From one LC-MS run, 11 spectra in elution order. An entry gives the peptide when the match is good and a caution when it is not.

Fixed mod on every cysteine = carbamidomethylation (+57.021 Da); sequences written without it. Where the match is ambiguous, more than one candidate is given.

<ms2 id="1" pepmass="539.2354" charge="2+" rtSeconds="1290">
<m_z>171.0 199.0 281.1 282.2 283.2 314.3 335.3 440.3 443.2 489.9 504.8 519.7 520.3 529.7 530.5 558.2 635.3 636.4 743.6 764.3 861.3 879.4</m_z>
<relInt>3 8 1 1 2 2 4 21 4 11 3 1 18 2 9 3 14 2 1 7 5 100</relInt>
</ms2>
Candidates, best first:
1. VVN(+0.98)EN(+0.98)GQCR | 0.99
Precursor error: +0.5 ppm | Matched intensity: 95% | Cleavages seen: 6 of 8 | Measured neutral mass: 1076.456 Da
Labelled peaks: 171.0 (a2), 199.0 (b2), 314.3 (b3), 335.3 (y2), 440.3 (y7(2+)), 443.2 (b4), 489.9 (y8(2+)), 520.3 (y4), 530.5 (p-H2O(2+)), 558.2 (b5), 635.3 (y5), 636.4 (y5 13C), 764.3 (y6), 861.3 (y7-H2O), 879.4 (y7)

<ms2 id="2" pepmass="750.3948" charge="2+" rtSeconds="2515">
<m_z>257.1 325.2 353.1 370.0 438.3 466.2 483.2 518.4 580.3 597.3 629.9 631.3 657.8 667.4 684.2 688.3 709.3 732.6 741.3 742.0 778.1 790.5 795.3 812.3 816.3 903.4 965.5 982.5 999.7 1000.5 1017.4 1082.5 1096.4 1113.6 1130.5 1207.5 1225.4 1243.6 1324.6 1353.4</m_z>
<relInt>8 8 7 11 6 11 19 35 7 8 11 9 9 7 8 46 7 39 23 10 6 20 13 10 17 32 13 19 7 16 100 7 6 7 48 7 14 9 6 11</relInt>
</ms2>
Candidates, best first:
1. ANALINSQGINEGAK | 0.99
Precursor error: +0.7 ppm | Matched intensity: 76% | Cleavages seen: 10 of 14 | Protein match: Major ampullate spidroin 3C variant 1 (MaSp3C1, A0A8X6USJ2) | Protein positions: 41-55 | Measured neutral mass: 1498.775 Da
Labelled peaks: 353.1 (b4-NH3), 370.0 (b4), 466.2 (b5-NH3), 483.2 (b5), 518.4 (y5), 580.3 (b6-NH3), 597.3 (b6), 631.3 (y6), 657.8 (y13(2+)), 667.4 (b7-NH3), 684.2 (b7), 688.3 (y7), 741.3 (p-H2O(2+)), 795.3 (b8-NH3), 812.3 (b8), 816.3 (y8), 903.4 (y9), 965.5 (b10-NH3), 982.5 (b10), 1000.5 (y10-NH3), 1017.4 (y10), 1096.4 (b11), 1113.6 (y11-NH3), 1130.5 (y11), 1207.5 (b12-H2O), 1243.6 (y12)

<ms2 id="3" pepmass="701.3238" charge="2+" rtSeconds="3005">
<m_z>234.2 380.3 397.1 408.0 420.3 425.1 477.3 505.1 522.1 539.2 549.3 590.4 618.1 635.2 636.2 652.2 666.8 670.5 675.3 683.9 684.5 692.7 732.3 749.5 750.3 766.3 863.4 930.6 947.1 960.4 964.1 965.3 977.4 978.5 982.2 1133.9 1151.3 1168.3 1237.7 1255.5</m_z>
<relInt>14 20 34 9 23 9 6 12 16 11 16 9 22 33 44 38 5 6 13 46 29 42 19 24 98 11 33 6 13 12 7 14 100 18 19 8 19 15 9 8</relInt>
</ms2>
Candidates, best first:
1. NGN(-17.03)GVNLNSEWSK | 0.35
2. N(-17.03)GNGVNLNSEWSK | 0.35
3. other | 0.30
Localization is not certain.
Measured neutral mass: 1400.633 Da
Labelled peaks for the first candidate: 234.2 (y2), 397.1 (a5), 408.0 (b5-NH3), 420.3 (y3), 425.1 (b5), 522.1 (b6-NH3), 539.2 (b6), 549.3 (y4), 618.1 (y5-H2O), 635.2 (b7-NH3 or y12-H2O(2+)), 636.2 (y5), 652.2 (b7), 692.7 (p-H2O(2+)), 732.3 (y6-H2O), 750.3 (y6), 766.3 (b8), 863.4 (y7), 960.4 (y8-NH3), 964.1 (b10-H2O), 965.3 (b10-NH3), 977.4 (y8), 978.5 (y8 13C), 982.2 (b10), 1151.3 (b11-NH3), 1168.3 (b11), 1237.7 (b12-H2O), 1255.5 (b12)

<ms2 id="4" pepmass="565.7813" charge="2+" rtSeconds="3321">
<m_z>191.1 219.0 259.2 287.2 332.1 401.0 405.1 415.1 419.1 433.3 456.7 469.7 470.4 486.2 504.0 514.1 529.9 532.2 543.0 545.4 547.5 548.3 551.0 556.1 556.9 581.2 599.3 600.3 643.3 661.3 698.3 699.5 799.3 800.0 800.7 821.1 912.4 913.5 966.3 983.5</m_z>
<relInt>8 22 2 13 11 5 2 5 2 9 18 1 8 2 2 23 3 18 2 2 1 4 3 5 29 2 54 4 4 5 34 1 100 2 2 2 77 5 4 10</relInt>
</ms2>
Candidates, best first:
1. FAITVECYK | 0.99
Precursor error: +0.2 ppm | Matched intensity: 88% | Cleavages seen: 6 of 8 | Protein match: Uncharacterized protein (NPIL_96521, A0A8X6PUR8) | Protein positions: 17-25 | Measured neutral mass: 1129.548 Da
Labelled peaks: 191.1 (a2), 219.0 (b2), 332.1 (b3), 415.1 (b4-H2O), 433.3 (b4), 456.7 (y7(2+)), 470.4 (y3), 514.1 (b5-H2O), 532.2 (b5), 556.9 (p-H2O(2+)), 581.2 (y4-H2O), 599.3 (y4), 600.3 (y4 13C), 643.3 (b6-H2O), 661.3 (b6), 698.3 (y5), 699.5 (y5 13C), 799.3 (y6), 912.4 (y7), 913.5 (y7 13C), 983.5 (y8)

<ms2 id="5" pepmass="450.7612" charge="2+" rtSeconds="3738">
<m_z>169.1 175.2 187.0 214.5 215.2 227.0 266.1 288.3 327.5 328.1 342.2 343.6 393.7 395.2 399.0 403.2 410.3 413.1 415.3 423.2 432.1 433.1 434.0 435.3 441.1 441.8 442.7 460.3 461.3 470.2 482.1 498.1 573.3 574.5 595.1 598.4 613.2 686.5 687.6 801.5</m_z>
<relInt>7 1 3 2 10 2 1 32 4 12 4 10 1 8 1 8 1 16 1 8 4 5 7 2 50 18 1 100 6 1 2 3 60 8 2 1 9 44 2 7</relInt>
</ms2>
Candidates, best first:
1. VDILGDLR | 0.99
Precursor error: +0.2 ppm | Matched intensity: 73% | Cleavages seen: 6 of 7 | Protein match: Uncharacterized protein (NPIL_72661, A0A8X6MMH5) | Protein positions: 564-571 | Measured neutral mass: 899.508 Da
Labelled peaks: 187.0 (a2), 215.2 (b2), 288.3 (y2), 328.1 (b3), 343.6 (y6(2+)), 403.2 (y3), 423.2 (b4-H2O), 441.8 (p-H2O(2+)), 460.3 (y4), 461.3 (y4 13C), 573.3 (y5), 574.5 (y5 13C), 595.1 (b6-H2O), 613.2 (b6), 686.5 (y6), 687.6 (y6 13C), 801.5 (y7)

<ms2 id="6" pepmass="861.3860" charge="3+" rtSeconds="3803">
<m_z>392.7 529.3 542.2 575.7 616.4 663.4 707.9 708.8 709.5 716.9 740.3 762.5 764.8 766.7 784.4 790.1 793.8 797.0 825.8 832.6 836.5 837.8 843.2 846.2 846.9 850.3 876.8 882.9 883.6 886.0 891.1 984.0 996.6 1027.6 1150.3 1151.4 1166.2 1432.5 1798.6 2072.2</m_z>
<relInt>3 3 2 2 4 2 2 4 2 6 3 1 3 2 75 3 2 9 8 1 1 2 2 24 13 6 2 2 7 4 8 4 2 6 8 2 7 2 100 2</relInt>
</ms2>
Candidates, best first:
1. CRNPAYCDIP(+15.99)CYLVPASPCPR | 0.40
2. other | 0.60
Measured neutral mass: 2581.136 Da
Labelled peaks: 392.7 (y7(2+)), 529.3 (y4), 616.4 (y5), 716.9 (y12(2+)), 784.4 (y7), 850.3 (b13(2+)), 883.6 (y8), 891.1 (b14-H2O(2+)), 996.6 (y9), 1027.6 (b17(2+)), 1150.3 (b9), 1151.4 (b9 13C), 1432.5 (y12), 1798.6 (b14)

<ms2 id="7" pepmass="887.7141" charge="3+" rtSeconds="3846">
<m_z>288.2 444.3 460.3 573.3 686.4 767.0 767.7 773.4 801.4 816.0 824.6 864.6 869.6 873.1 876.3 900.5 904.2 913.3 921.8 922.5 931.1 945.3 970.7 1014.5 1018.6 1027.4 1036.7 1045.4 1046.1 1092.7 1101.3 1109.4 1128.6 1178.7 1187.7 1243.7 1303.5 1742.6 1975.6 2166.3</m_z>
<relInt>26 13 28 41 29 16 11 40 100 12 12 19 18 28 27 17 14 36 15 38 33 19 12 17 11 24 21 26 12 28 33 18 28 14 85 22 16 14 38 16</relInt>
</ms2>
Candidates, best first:
1. GRDNQSDN(+0.98)GQDDN(+0.98)DNNVDILGDLR | 0.55
2. GRDNQSDN(+0.98)GQ(+0.98)DDNDNNVDILGDLR | 0.10
3. GRDNQSDNGQ(+0.98)DDN(+0.98)DNNVDILGDLR | 0.05
4. GRDNQSDN(+0.98)GQDDNDN(+0.98)NVDILGDLR | 0.05
5. other | 0.25
Localization is not certain.
Measured neutral mass: 2660.120 Da
Labelled peaks for the first candidate: 288.2 (y2), 460.3 (y4), 573.3 (y5), 686.4 (y6), 767.7 (b14(2+)), 773.4 (b7), 801.4 (y7), 824.6 (b15(2+)), 900.5 (y8), 921.8 (b17-H2O(2+)), 931.1 (b17(2+)), 945.3 (b9), 1014.5 (y9), 1045.4 (a10 or b19(2+)), 1046.1 (y19(2+)), 1092.7 (b20-H2O(2+)), 1101.3 (b20(2+)), 1128.6 (y10), 1178.7 (b22-H2O(2+)), 1187.7 (b22(2+)), 1243.7 (y11), 1303.5 (b12), 1975.6 (b18)

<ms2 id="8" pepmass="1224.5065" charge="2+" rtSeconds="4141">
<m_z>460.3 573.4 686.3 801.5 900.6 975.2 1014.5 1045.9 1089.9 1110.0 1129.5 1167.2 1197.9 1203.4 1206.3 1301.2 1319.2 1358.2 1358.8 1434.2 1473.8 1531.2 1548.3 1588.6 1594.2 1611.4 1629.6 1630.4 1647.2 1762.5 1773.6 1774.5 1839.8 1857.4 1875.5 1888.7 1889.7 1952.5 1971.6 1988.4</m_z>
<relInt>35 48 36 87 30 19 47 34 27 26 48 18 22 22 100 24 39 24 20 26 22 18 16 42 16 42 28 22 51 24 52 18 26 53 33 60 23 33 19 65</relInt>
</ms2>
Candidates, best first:
1. DNQSDN(+0.98)GQDDNDN(+0.98)NVDILGDLR | 0.80
2. DNQSDNGQ(+0.98)DDNDN(+0.98)NVDILGDLR | 0.05
3. other | 0.15
Localization is not certain.
Protein match: Uncharacterized protein (NPIL_72661, A0A8X6MMH5) | Protein positions: 550-571 | Measured neutral mass: 2446.998 Da
Labelled peaks for the first candidate: 460.3 (y4), 573.4 (y5), 686.3 (y6), 801.5 (y7), 900.6 (y8), 975.2 (b9), 1014.5 (y9), 1045.9 (y19(2+)), 1110.0 (y20(2+)), 1129.5 (y10), 1167.2 (y21(2+)), 1301.2 (b12-H2O), 1319.2 (b12), 1358.8 (y12), 1434.2 (b13), 1473.8 (y13), 1531.2 (b14-NH3), 1548.3 (b14), 1588.6 (y14), 1629.6 (b15-H2O), 1762.5 (b16), 1773.6 (y16), 1774.5 (y16 13C), 1875.5 (b17), 1888.7 (y17), 1889.7 (y17 13C), 1971.6 (b18-NH3), 1988.4 (b18)

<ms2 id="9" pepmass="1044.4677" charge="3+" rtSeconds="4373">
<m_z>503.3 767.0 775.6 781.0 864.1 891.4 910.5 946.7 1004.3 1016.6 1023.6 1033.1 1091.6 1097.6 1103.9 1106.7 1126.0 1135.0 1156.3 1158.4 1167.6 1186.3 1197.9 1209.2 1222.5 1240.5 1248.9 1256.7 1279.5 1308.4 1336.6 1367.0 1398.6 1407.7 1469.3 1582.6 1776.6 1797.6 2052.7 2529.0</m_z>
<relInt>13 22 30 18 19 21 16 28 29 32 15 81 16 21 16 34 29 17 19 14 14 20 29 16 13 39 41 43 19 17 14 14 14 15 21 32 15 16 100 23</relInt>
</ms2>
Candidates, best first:
1. GFNGGGLNM(+15.99)GGFDNGGLNTDGFN(+0.98)GGGLNTGGLR | 0.45
2. GFNGGGLNM(+15.99)GGFDNGGLNTDGFNGGGLN(+0.98)TGGLR | 0.05
3. other | 0.50
Localization is not certain.
Measured neutral mass: 3130.381 Da
Labelled peaks for the first candidate: 503.3 (y5), 767.0 (y16-H2O(2+)), 775.6 (y16(2+)), 864.1 (b9), 946.7 (y20(2+)), 1004.3 (y21(2+)), 1016.6 (y11), 1222.5 (b13-H2O), 1240.5 (b13), 1248.9 (b27-H2O(2+)), 1336.6 (b14-H2O), 2529.0 (y26)

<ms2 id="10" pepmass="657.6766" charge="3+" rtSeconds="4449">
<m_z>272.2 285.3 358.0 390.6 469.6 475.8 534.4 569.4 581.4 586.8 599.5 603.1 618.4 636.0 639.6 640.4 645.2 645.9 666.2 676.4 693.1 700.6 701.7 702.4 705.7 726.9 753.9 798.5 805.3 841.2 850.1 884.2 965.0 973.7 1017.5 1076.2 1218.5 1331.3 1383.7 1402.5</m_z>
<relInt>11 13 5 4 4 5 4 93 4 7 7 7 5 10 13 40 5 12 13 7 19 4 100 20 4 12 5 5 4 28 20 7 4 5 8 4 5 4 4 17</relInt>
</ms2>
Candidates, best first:
1. GGSSSASAAEVISNLAPSIPR | 0.90
Precursor error: +0.6 ppm | Matched intensity: 65% | Cleavages seen: 8 of 20 | Protein match: Major ampullate spidroin 3B variant 1 (MaSp3B1, A0A8X6QY90) | Protein positions: 1063-1083 | Measured neutral mass: 1970.008 Da
Labelled peaks: 272.2 (y2), 285.3 (y5(2+)), 569.4 (y5), 639.6 (y12-H2O(2+)), 640.4 (y6), 666.2 (b15(2+)), 676.4 (b9), 693.1 (b16-H2O(2+)), 701.7 (b16(2+)), 753.9 (y15-H2O(2+)), 798.5 (y16(2+)), 805.3 (b10), 1017.5 (b12), 1218.5 (b14), 1402.5 (b16)

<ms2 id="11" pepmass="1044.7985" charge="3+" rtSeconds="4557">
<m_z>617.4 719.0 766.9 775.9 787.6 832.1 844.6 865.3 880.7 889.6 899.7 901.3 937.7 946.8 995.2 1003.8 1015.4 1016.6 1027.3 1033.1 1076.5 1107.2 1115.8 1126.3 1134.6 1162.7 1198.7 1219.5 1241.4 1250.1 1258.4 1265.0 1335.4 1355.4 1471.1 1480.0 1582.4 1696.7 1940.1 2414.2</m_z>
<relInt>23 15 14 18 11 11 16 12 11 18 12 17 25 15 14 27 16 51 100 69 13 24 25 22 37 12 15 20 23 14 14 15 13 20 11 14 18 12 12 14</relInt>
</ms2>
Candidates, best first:
1. GFN(+0.98)GGGLNM(+15.99)GGFDNGGLNTDGFN(+0.98)GGGLNTGGLR | 0.70
2. other | 0.30
Measured neutral mass: 3131.374 Da
Labelled peaks: 617.4 (y6), 719.0 (y15(2+)), 766.9 (y16-H2O(2+)), 775.9 (y16(2+)), 787.6 (y8), 832.1 (y17(2+)), 844.6 (y9), 865.3 (b9), 889.6 (y19(2+)), 899.7 (b19(2+)), 901.3 (y10), 946.8 (y20(2+)), 1003.8 (y21(2+)), 1016.6 (y11), 1126.3 (b12), 1134.6 (y24(2+)), 1241.4 (b13), 1258.4 (b27(2+)), 1265.0 (y26(2+)), 1335.4 (y14), 1355.4 (b14), 1471.1 (b32-H2O(2+) or b32-NH3(2+)), 1480.0 (b32(2+)), 1582.4 (b17), 1696.7 (b18)

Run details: Sampled organism(s): Nephila pilipes. Dragline silk proteins analysed by LC-MS/MS on an LTQ Orbitrap. Sample conditions: material: dragline silk. The proteins had been digested by trypsin. Data acquired on LTQ Orbitrap. Expect fragment mass errors of up to 0.5 m/z.